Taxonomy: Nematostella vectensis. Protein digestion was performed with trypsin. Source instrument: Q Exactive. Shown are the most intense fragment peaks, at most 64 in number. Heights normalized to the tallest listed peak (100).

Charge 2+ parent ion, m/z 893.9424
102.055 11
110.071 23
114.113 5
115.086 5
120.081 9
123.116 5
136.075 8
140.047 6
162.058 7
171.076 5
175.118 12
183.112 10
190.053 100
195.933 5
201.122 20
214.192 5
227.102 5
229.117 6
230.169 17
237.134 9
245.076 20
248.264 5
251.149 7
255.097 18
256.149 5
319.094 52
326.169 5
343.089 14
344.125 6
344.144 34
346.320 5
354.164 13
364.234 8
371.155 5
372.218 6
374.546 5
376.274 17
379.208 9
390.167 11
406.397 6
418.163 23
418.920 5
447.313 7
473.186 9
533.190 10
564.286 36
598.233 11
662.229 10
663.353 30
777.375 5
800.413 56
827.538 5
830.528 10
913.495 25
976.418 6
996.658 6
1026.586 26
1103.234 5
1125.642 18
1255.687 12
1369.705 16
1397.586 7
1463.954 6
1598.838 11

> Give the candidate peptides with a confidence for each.
(ac)-M(ox)EVDEVLIHVGQFGR, 99%

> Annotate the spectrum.
b1 190.053
y7 800.413
b2 319.094
y5 564.286
internal EVD 344.144
y6 663.353
y9 1026.586
y8 913.495
b3 418.163
imm H 110.071
internal EV-CO 201.122
internal DE 245.076
b2-CH4SO 255.097
y10 1125.642
y12 1369.705
b3-CH4SO 354.164
y1 175.118
b5-CH4SO 598.233
a3 390.167
imm E 102.055
b4 533.190
b5 662.229
imm F 120.081
y3 379.208
internal EVDE 473.186
internal HV 237.134
internal LIH 364.234
a1 162.058
internal IH 251.149
internal EV 229.117

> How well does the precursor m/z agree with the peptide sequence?
m/z (calc) = 893.9433; error = -1.0 ppm.

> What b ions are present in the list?
b1, b2, b3, b4 and b5.